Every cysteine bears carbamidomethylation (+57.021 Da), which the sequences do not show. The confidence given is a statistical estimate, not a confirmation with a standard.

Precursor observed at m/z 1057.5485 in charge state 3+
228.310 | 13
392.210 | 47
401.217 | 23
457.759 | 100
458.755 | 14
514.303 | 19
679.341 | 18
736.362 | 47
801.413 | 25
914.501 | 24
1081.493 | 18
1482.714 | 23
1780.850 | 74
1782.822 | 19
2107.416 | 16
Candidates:
1) HSVPPPSVLILSYPSNPTAQWVDLDFYK [0.60]
Peaks accounted for: [(1482.714, "y12"), (1780.850, "y15"), (801.413, "b8"), (401.217, "b8++"), (914.501, "b9"), (457.759, "b9++"), (514.303, "b10++"), (392.210, "b8-H2O++")]

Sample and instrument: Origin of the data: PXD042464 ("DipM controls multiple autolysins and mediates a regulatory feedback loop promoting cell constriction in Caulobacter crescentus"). Species sampled: Caulobacter vibrioides. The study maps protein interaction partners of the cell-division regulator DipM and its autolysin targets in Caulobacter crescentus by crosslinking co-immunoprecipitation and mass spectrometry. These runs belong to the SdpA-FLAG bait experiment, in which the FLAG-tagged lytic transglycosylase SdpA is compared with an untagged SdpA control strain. The sample: strain: NA1000 derivative; material: cells; extract: anti-FLAG co-immunoprecipitation after formaldehyde crosslinking. Digestion of the proteins employed trypsin. The instrument in this experiment was Q Exactive Plus; ions were fragmented by HCD.